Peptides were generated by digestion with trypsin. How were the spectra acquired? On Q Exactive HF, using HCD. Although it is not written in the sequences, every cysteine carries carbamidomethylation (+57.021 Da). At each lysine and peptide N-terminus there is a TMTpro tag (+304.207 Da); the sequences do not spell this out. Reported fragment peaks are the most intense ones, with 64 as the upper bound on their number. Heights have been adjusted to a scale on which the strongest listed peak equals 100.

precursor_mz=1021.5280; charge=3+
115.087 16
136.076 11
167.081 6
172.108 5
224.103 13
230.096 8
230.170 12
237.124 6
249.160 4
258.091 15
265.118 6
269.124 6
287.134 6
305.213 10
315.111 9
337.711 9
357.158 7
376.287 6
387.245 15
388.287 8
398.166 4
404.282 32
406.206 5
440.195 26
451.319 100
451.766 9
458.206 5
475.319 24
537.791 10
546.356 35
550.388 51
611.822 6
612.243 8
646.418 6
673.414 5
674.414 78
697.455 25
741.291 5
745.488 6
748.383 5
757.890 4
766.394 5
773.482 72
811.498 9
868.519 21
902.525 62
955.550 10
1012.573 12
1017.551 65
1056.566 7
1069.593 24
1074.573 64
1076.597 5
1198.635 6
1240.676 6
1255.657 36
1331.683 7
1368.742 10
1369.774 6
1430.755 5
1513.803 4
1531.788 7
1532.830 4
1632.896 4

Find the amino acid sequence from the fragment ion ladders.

Taking the precursor at m/z 1021.5280 with its charge of 3+, we get a neutral mass of 3061.562 Da.

y ladder as read from the C-terminus, with water plus a proton (19.018) as the base:
y1 451.319: +432.301 = K(+304.21)
y2 550.388: +99.069 = V
y3 697.455: +147.067 = F
y4 811.498: +114.043 = N
y5 868.519: +57.021 = G
y6 955.550: +87.031 = S
y7 1012.573: +57.023 = G
y8 1069.593: +57.020 = G
y9 1198.635: +129.042 = E
y10 1255.657: +57.022 = G
y11 1368.742: +113.085 = L/I
MH+ minus the last y ion: 1693.83 = residues left unassigned

Series: b; read from: N-terminus; start: a proton (1.007):
b1 404.282: +403.275 = V with the terminal +304.21
b2 475.319: +71.037 = A
b3 546.356: +71.037 = A
b4 674.414: +128.058 = Q
b5 773.482: +99.068 = V
b6 902.525: +129.043 = E
b7 1017.551: +115.026 = D
b8 1074.573: +57.022 = G

Joining the ladders at b 1074.573 and y 1368.742: 620.26 = residues left unassigned

What the steps support is VAAQVEDG[gap 620.26]LGEGGSGNFVK; they leave the rest open. L stands for leucine or isoleucine, which have the same mass.

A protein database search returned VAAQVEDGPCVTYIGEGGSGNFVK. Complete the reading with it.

620.26: PC(cam)VTY, 620.263 by calculation
The peptide's calculated mass is 3061.568 Da.

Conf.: near certain
Explained peaks:
| m/z | ion |
|---|---|
| 136.076 | Y immonium |
| 230.096 | PC-CO internal |
| 237.124 | TY-CO internal |
| 258.091 | PC internal |
| 265.118 | TY internal |
| 305.213 | cleaved tag |
| 315.111 | GPC internal |
| 357.158 | PCV internal |
| 376.287 | a1 |
| 404.282 | b1 |
| 451.319 | y1 |
| 458.206 | PCVT internal |
| 475.319 | b2 |
| 546.356 | b3 |
| 550.388 | y2 |
| 646.418 | a4 |
| 674.414 | b4 |
| 697.455 | y3 |
| 745.488 | a5 |
| 757.890 | y12-NH3 2+ |
| 773.482 | b5 |
| 811.498 | y4 |
| 868.519 | y5 |
| 902.525 | b6 |
| 955.550 | y6 |
| 1012.573 | y7 |
| 1017.551 | b7 |
| 1056.566 | b8-H2O |
| 1069.593 | y8 |
| 1074.573 | b8 |
| 1198.635 | y9 |
| 1255.657 | y10 |
| 1368.742 | y11 |
| 1513.803 | y12-H2O |
| 1531.788 | prec 2+ |